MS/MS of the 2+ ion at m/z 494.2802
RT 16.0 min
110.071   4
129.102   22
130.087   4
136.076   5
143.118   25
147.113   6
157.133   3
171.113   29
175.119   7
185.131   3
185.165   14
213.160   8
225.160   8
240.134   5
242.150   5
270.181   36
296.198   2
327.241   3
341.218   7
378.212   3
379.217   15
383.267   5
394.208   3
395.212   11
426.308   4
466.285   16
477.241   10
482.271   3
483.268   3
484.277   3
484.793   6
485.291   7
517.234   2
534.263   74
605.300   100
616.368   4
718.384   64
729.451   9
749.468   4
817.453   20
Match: GIVLAGGSGTR
ID confidence: 90%
Not ruled out: n/a
Bond coverage: 6 of 10 | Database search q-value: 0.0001 | From protein: Glucose-1-phosphate thymidylyltransferase (Amuc_0208, B2UMA3) | Neutral mass: 986.546 Da | Order not shown by the fragments: G1-I2, G7-T10
Labelled peaks:
110.071   4 "?"
129.102   22 "?"
130.087   4 "?"
136.076   5 "?"
143.118   25 "a2"
147.113   6 "?"
157.133   3 "?"
171.113   29 "b2"
175.119   7 "y1"
185.131   3 "?"
185.165   14 "internal-IV-CO"
213.160   8 "internal-IV"
225.160   8 "?"
240.134   5 "?"
242.150   5 "internal-LAG"
270.181   36 "b3"
296.198   2 "?"
327.241   3 "?"
341.218   7 "internal-VLAG"
378.212   3 "?"
379.217   15 "?"
383.267   5 "b4"
394.208   3 "?"
395.212   11 "?"
426.308   4 "?"
466.285   16 "?"
477.241   10 "y5"
482.271   3 "?"
483.268   3 "?"
484.277   3 "?"
484.793   6 "?"
485.291   7 "?"
517.234   2 "y6-NH3"
534.263   74 "y6"
605.300   100 "y7"
616.368   4 "?"
718.384   64 "y8"
729.451   9 "?"
749.468   4 "?"
817.453   20 "y9"

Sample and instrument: The sample was obtained from Akkermansia muciniphila ATCC BAA-835. Sample details: strain: MucT (ATCC BAA-835); material: cells; medium: basal medium; treatment: vehicle control; time: 21 h. Enzyme: trypsin. MS instrument: Orbitrap Exploris 480 | fragmentation: HCD.